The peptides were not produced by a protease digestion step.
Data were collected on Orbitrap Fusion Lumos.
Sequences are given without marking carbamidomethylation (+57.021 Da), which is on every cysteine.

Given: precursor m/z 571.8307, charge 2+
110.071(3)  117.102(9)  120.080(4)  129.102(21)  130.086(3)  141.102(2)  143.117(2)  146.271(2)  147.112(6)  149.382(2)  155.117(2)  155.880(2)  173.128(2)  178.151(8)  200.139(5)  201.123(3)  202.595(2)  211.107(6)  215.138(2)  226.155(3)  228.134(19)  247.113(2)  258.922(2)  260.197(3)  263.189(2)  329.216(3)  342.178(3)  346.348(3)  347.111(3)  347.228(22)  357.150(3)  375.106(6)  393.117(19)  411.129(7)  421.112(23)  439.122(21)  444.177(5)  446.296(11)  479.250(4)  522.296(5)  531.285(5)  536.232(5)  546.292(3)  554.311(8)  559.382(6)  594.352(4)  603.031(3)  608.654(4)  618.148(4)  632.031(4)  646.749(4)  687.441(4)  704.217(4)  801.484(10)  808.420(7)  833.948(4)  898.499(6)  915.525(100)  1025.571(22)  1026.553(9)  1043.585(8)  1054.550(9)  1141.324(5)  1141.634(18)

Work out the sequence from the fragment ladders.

From precursor m/z 571.8307 and charge 2+, the neutral mass comes to 1141.647 Da.

y ladder, read from the C-terminal end, beginning with water plus a proton (19.018):
y1 147.112: +128.094 = K
y2 260.197: +113.085 = L/I
y3 347.228: +87.031 = S
y4 446.296: +99.068 = V
y5 559.382: +113.086 = L/I
y6 687.441: +128.059 = Q
y7 801.484: +114.043 = N
y8 915.525: +114.041 = N
y9 1043.585: +128.060 = Q
Subtract the last y ion from the whole peptide (MH+): 99.07 = V

Beginning at a proton (1.007), read the b ions from the N-terminus:
b2 228.134: +227.127 = perhaps A + R, or L/I + N, or Q + V (order unknown)
b3 342.178: +114.044 = N

With a calculated mass of 1141.646 Da, VQNNQLVSLK is the matched peptide. These steps cannot tell L from I.

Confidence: near certain
Peaks accounted for:
129.102 → y1-H2O
130.086 → y1-NH3
147.112 → y1
173.128 → int(SL-CO)
200.139 → a2
201.123 → int(SL)
211.107 → b2-NH3
228.134 → b2
260.197 → y2
329.216 → y3-H2O
342.178 → b3
347.228 → y3
357.150 → int(QNN)
446.296 → y4
522.296 → y9²⁺
559.382 → y5
687.441 → y6
801.484 → y7
898.499 → y8-NH3
915.525 → y8
1025.571 → y9-H2O
1026.553 → y9-NH3
1043.585 → y9